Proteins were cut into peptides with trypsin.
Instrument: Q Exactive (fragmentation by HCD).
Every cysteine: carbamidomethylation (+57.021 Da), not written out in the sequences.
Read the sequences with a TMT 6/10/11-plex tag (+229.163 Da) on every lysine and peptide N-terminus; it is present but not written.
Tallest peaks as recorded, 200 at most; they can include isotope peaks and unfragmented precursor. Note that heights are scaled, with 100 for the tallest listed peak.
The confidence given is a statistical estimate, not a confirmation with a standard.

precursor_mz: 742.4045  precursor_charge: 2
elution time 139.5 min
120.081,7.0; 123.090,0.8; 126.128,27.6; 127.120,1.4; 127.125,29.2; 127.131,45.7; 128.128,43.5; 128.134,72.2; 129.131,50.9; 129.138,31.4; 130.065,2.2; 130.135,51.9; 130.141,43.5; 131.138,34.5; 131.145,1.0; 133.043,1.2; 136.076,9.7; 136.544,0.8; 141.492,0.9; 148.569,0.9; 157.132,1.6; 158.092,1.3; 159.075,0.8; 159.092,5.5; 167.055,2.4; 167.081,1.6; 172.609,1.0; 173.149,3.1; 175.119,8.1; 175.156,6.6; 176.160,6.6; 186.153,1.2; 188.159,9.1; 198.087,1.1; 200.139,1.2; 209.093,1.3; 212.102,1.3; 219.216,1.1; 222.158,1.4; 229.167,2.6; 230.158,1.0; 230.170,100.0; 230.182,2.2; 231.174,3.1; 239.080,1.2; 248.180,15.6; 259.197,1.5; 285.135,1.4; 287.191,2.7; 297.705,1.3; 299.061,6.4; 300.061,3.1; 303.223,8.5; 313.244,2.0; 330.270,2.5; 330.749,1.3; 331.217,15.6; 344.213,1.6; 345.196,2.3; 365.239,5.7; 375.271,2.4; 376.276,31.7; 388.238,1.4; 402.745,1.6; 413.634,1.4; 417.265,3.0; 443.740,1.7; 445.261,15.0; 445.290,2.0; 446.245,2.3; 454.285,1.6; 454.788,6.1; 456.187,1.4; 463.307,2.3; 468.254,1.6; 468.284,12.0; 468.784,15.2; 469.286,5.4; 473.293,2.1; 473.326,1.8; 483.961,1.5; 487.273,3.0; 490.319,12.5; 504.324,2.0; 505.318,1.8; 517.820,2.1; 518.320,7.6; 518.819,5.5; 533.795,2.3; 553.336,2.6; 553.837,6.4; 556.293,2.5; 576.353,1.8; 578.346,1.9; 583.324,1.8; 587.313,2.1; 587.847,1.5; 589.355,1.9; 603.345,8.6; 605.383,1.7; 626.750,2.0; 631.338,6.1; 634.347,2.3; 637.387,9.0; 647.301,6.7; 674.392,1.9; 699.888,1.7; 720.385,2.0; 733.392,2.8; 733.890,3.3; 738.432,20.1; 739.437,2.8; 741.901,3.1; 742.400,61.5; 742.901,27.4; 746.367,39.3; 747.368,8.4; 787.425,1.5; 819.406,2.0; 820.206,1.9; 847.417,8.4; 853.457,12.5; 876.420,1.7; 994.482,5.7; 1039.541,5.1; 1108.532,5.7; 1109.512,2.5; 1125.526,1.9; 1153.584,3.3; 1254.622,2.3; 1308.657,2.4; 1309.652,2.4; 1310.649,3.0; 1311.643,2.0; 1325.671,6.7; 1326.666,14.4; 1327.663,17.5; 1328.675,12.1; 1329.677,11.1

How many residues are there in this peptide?
8 residues in total.

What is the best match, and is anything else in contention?
TNWDTFNK (90%)

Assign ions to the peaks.
immonium F at 120.081; reporter ion at 126.128; reporter ion at 127.120; reporter ion at 127.125; reporter ion at 127.131; reporter ion at 128.128; reporter ion at 128.134; reporter ion at 129.131; reporter ion at 129.138; reporter ion at 130.135; reporter ion at 130.141; reporter ion at 131.138; reporter ion at 131.145; immonium W at 159.092; tag ion at 230.170; tag ion isotope at 231.174; a1 at 303.223; b1 at 331.217; y1 at 376.276; a2 at 417.265; b2 at 445.261; y2-NH3 at 473.293; y2 at 490.319; a3 at 603.345; b3 at 631.338; y3 at 637.387; p-H2O 2+ at 733.392; p-NH3 2+ at 733.890; y4 at 738.432; y4 isotope at 739.437; p 2+ at 742.400; p 2+ isotope at 742.901; b4 at 746.367; b4 isotope at 747.368; b5 at 847.417; y5 at 853.457; b6 at 994.482; y6 at 1039.541; b7 at 1108.532; y7 at 1153.584

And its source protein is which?
Dystonin (DST, Q03001), residues 4934 to 4941.

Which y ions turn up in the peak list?
y1, y2, y3, y4, y5, y6 and y7.

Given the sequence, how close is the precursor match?
A theoretical m/z of 742.4009 puts the error at +4.8 ppm.